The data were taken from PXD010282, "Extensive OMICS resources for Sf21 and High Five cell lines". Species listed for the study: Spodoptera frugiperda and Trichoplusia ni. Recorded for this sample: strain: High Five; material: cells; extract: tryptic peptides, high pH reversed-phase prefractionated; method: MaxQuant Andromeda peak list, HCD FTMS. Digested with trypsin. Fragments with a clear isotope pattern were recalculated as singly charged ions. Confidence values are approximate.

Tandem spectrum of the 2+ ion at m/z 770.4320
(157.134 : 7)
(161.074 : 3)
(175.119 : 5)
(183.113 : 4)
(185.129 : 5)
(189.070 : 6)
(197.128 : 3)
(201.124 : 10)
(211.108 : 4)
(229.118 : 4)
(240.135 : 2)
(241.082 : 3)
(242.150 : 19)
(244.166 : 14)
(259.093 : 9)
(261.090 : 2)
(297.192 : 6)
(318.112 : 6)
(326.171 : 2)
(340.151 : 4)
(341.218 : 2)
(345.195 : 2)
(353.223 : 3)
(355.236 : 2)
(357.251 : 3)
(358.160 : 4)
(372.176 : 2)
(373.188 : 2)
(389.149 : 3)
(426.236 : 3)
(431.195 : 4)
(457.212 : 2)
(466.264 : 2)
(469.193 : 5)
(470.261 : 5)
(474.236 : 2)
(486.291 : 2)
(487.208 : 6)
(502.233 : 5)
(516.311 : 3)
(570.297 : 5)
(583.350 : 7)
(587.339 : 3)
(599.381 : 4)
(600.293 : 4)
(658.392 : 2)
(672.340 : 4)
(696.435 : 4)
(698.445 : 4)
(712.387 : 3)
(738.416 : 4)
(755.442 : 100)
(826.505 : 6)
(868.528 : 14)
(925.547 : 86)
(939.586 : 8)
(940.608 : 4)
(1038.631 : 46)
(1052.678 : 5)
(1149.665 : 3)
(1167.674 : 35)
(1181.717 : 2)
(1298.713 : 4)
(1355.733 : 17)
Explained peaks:
| m/z | ion |
|---|---|
| 175.12 | y1+ +R |
| 516.31 | y4+ +LVE |
| 658.39 | y6+ +AA |
| 755.44 | y7+ +P |
| 868.53 | y8+ +L |
| 925.55 | y9+ +G |
| 1038.63 | y10+ +L |
| 1167.67 | y11+ +E |
| 1298.71 | y12+ +M |
| 1355.73 | y13+ +G |
| 185.13 | b2+ +AL |
| 242.15 | b3+ +G |
| 373.19 | b4+ +M |
| 502.23 | b5+ +E |
| 672.34 | b7+ +LG |
| 738.42 | y7-NH3+ |
| 1149.67 | y11-H2O+ |
| 157.13 | a2+ |
| 345.20 | a4+ |
| 474.24 | a5+ |
| 161.07 | internal GM-CO |
| 189.07 | internal GM |
| 201.12 | internal VE-CO |
| 211.11 | internal VE-H2O |
| 229.12 | internal VE |
| 240.14 | internal PAA |
| 261.09 | internal ME |
| 318.11 | internal GME |
| 355.24 | internal AALV |
| 431.20 | internal LGME |
Putative peptide: ALGMELGLPAALVER (prob. 99%)
Modified residues: none | Elemental formula: C68H118N18O20S | Calculated monoisotopic mass: 1538.8490 Da | Share of listed intensity explained: 74% | Bond coverage: 10 of 14 | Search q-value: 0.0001 | From protein: GMP synthase (glutamine-hydrolyzing) (LOC113499351, A0A7E5W4L0) | Position in protein: 430-444 | Species: Trichoplusia ni | Observed mass: 1538.849 Da | Order not fixed by the main ion series: A1-L2, L12-E14